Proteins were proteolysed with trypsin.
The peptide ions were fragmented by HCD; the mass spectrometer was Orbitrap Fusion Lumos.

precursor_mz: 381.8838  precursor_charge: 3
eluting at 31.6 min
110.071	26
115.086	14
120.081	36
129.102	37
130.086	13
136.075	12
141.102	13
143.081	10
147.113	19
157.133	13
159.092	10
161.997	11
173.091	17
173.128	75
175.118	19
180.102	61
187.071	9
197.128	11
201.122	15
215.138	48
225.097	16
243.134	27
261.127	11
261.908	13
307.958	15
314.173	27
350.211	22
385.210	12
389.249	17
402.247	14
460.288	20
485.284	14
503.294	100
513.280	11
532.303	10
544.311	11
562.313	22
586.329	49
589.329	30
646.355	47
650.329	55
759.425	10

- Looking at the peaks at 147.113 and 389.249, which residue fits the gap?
  The step is 242.136; lysine (K) with a diglycine remnant of ubiquitin has residue mass 242.138 and matches it.

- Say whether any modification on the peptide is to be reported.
  Yes, the peptide bears a diglycine remnant of ubiquitin on K9.

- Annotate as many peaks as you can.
  147.113: y1 +K; 389.249: y2 +K[+114.0429]; 460.288: y3 +A; 589.329: y4 +E; 646.355: y5 +G; 759.425: y6 +L; 243.134: b2 +LE; 314.173: b3 +A; 385.210: b4 +A; 129.102: y1-H2O; 130.086: y1-NH3; 215.138: a2

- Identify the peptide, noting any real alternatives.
  #1 LEAALGEAK[+114.0429]K, 99%

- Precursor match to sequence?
  Referenced to the computed m/z of 381.8838, the error is 0.0 ppm.

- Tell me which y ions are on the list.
  y1, y2, y3, y4, y5 and y6.